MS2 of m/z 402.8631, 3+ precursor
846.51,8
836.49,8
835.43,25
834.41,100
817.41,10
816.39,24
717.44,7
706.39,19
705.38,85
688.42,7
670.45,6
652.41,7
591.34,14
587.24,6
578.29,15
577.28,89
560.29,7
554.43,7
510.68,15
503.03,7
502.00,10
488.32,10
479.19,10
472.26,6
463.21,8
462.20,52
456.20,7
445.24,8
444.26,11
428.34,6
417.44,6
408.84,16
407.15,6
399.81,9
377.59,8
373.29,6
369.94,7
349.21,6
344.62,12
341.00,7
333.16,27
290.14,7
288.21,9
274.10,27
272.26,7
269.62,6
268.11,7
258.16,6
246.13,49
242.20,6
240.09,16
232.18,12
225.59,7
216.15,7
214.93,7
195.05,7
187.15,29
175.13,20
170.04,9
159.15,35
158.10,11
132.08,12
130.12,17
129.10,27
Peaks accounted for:
- 834.41: y7
- 577.28: y5
- 705.38: y6
- 462.20: y4
- 159.15: W immonium
- 187.15: b2
- 333.16: y3
- 835.43: y7 isotope
- 816.39: y7-H2O
- 175.13: y1
- 706.39: y6 isotope
- 408.84: y7-H2O²⁺
- 510.68: y8²⁺
- 578.29: y5 isotope
- 232.18: y2
- 444.26: y4-H2O
- 158.10: y1-NH3
- 488.32: b8²⁺
- 817.41: y7-H2O isotope
- 479.19: b8-H2O²⁺
- 463.21: y4 isotope
- 560.29: y5-NH3
- 554.43: y9²⁺
Best match: VSWEKDETGR - 0.99
Mods: none
Chemical formula: C51H79N15O19
Calculated mass: 1205.5677 Da
Precursor mass error: -0.2 ppm
Explained intensity: 61%
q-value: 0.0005
Precursor neutral mass: 1205.567 Da

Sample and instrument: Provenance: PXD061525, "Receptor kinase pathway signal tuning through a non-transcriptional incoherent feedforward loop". The sample under study is from Arabidopsis thaliana. Experimental condition: treatment: CLE45 peptide; material: roots; dose: 20 nM; time: 3 h treatment; extract: anti-GFP immunoprecipitate, gel lane 15-250 kDa. Protease: trypsin. Note that the instrument was Orbitrap Fusion. Fragments were measured at unit resolution, so match them within 0.5 m/z.